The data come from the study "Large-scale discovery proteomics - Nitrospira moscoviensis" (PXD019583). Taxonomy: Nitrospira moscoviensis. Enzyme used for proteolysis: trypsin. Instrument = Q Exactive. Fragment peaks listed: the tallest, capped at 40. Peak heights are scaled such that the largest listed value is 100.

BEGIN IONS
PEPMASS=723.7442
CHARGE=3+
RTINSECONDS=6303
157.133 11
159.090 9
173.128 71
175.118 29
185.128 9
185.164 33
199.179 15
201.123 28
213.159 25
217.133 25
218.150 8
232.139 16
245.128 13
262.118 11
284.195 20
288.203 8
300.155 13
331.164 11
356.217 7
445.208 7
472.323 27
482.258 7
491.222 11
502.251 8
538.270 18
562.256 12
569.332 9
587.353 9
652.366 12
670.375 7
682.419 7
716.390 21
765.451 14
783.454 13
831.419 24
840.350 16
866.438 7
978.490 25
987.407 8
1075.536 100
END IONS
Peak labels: 175.118 (y1+); 288.203 (y2+); 472.323 (y4+); 587.353 (y5+); 716.390 (y6+); 831.419 (y7+); 978.490 (y8+); 1075.536 (y9+); 538.270 (y9++); 201.123 (b2+); 670.375 (b7+); 783.454 (b8+); 569.332 (y5-H2O+); 482.258 (b5-H2O+); 652.366 (b7-H2O+); 765.451 (b8-H2O+); 173.128 (a2+); 157.133 (LA-CO internal); 185.128 (LA internal); 185.164 (VL-CO internal); 213.159 (VL internal); 217.133 (PF-CO internal); 245.128 (PF internal); 284.195 (LGL internal); 300.155 (LGE internal)
Putative IDs:
- TVLGELGLVVIPFDEDLALR, high
Modified residues: none | Theoretical neutral mass: 2168.2093 Da | Explained intensity: 79% | Backbone bonds with an ion: 11 of 19 | Organism: Nitrospira moscoviensis | Observed mass: 2168.211 Da | Order not fixed by the main ion series: T1-V2, L3-G7, V9-I11, L17-A18